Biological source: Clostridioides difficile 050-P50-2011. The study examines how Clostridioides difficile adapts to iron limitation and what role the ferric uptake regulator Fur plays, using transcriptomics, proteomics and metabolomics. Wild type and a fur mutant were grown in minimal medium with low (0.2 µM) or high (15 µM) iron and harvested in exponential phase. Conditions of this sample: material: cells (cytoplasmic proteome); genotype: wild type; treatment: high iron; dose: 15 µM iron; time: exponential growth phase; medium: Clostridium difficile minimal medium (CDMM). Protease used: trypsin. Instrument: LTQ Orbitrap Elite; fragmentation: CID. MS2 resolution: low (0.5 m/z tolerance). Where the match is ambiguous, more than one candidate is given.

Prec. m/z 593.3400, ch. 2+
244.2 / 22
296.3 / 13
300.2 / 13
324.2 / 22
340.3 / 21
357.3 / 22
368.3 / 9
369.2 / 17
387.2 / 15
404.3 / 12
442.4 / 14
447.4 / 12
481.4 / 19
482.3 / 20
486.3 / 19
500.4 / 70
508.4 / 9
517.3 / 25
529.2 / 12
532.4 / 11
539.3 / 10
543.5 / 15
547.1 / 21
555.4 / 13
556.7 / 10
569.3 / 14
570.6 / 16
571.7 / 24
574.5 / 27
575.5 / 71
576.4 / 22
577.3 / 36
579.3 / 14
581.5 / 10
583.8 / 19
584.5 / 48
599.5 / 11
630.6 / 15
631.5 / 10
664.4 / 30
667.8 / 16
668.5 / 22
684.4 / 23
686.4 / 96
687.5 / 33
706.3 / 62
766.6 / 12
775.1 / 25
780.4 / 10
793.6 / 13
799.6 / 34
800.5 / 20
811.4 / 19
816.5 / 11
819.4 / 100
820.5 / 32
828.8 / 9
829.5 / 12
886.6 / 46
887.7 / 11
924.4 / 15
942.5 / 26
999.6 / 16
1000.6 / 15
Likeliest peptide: GELSISIELPK (prob. 99%)
Mods: none
Chemical formula: C53H92N12O18
Calculated mass: 1184.6653 Da
Precursor error: +0.2 ppm
Matched intensity: 39%
Bond coverage: 8 of 10
Labelled peaks: [(686.4, "y6+"), (500.4, "b5+ or y9++"), (584.5, "p-H2O++"), (886.6, "y8+"), (799.6, "y7+"), (687.5, "y6+ isotope"), (942.5, "b9+"), (357.3, "y3+"), (244.2, "y2+"), (800.5, "y7+ isotope"), (482.3, "b5-H2O+"), (811.4, "b8-H2O+"), (486.3, "y4+"), (369.2, "b4-H2O+"), (999.6, "y9+"), (387.2, "b4+"), (569.3, "b6-H2O+"), (300.2, "b3+"), (829.5, "b8+"), (887.7, "y8+ isotope"), (599.5, "y5+")]